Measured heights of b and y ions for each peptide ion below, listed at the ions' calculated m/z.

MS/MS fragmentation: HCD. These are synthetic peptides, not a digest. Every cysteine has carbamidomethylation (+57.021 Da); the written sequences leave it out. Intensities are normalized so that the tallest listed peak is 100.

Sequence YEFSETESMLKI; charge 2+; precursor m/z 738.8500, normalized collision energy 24
132.102:2% "y1"
260.197:27% "y2"
293.113:93% "b2"
373.281:7% "y3"
440.182:14% "b3"
504.321:5% "y4"
527.214:3% "b4"
591.353:10% "y5"
592.797:15% "y10^2"
656.256:5% "b5"
657.318:3% "y11^2"
673.303:8% "b11^2"
720.396:8% "y6"
757.304:3% "b6"
821.444:23% "y7"
886.346:3% "b7"
950.486:16% "y8"
973.379:3% "b8"
1037.518:46% "y9"
1104.419:6% "b9"
1184.587:100% "y10"
1217.503:20% "b10"
1313.629:10% "y11"

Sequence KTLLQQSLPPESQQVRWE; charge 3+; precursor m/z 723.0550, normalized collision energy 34
148.060:15% "y1"
334.140:5% "y2"
343.234:4% "b3"
400.237:4% "b7^2"
456.318:7% "b4"
490.241:17% "y3"
579.781:23% "y9^2"
584.377:8% "b5"
589.309:16% "y4"
628.307:100% "y10^2"
712.435:6% "b6"
717.368:15% "y5"
799.467:15% "b7"
845.426:9% "y6"
912.551:28% "b8"
932.458:30% "y7"
1061.501:14% "y8"
1158.554:42% "y9"
1255.607:19% "y10"

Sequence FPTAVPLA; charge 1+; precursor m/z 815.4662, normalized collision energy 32
203.139:12% "y2"
245.128:13% "b2"
300.192:76% "y3"
346.176:18% "b3"
399.260:10% "y4"
417.213:100% "b4"
516.282:82% "b5"

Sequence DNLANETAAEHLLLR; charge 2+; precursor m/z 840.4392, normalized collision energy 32
175.119:17% "y1"
230.077:100% "b2"
288.203:10% "y2"
343.161:57% "b3"
401.287:14% "y3"
414.198:17% "b4"
512.301:5% "y9^2"
514.371:12% "y4"
528.241:2% "b5"
633.844:10% "y11^2"
651.430:32% "y5"
657.284:9% "b6"
669.362:16% "y12^2"
725.904:12% "y13^2"
780.473:20% "y6"
851.510:47% "y7"
922.547:46% "y8"
1023.595:71% "y9"
1152.637:33% "y10"
1166.507:2% "b11"
1266.680:64% "y11"
1337.717:39% "y12"

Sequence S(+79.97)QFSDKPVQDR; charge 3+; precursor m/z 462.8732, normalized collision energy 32
175.119:15% "y1"
290.146:4% "y2"
296.064:1% "b2"
307.666:18% "y5^2"
371.714:16% "y6^2"
418.204:24% "y3"
429.227:6% "y7^2"
472.743:35% "y8^2"
517.273:15% "y4"
546.278:42% "y9^2"
614.326:100% "y5"
742.421:6% "y6"
857.448:4% "y7"
944.480:3% "y8"

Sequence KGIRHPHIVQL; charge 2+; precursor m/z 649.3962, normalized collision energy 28
132.102:1% "y1"
260.160:21% "y2"
359.229:13% "y3"
413.743:25% "b7^2"
455.309:10% "b4"
470.285:60% "b8^2"
472.313:3% "y4"
519.820:100% "b9^2"
556.838:2% "y9^2"
583.849:97% "b10^2"
585.349:13% "y10^2"
592.368:29% "b5"
609.372:4% "y5"
689.421:3% "b6"
706.425:22% "y6"
826.479:17% "b7"
843.484:3% "y7"
939.564:26% "b8"
999.585:2% "y8"
1038.632:16% "b9"